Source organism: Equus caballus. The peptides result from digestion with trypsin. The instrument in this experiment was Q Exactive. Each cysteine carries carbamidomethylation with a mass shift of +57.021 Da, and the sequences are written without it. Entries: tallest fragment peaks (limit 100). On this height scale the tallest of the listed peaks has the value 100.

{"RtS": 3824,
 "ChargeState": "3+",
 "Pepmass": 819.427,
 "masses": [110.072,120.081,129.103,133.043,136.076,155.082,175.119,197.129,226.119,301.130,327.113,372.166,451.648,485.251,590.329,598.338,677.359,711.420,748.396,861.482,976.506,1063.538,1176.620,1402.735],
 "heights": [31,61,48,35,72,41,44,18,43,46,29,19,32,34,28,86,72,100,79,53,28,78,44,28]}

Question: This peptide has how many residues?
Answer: Residue count: 24.

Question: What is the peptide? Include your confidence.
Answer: YHALLIPSCPGALSDLASSGSLAR (confident)

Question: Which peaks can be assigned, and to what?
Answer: 711.420 b_6; 598.338 b_5; 748.396 y_8; 1063.538 y_11; 677.359 y_7; 136.076 immonium Y; 861.482 y_9; 301.130 b_2; 175.119 y_1; 1176.620 y_12; 226.119 internal-PGA; 155.082 internal-PG; 133.043 immonium C(cam); 485.251 b_4; 110.072 immonium H; 976.506 y_10; 590.329 y_6; 372.166 b_3

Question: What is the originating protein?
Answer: Glutamine amidotransferase-like class 1 domain-containing protein 1 (GATD1, A0A9L0TE85), residues 86 to 109.

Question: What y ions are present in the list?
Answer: y1, y6, y7, y8, y9, y10, y11 and y12.

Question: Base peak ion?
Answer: Identity of m/z 711.420: b_6 - the first 6 residues (YHALLI), charge 1+.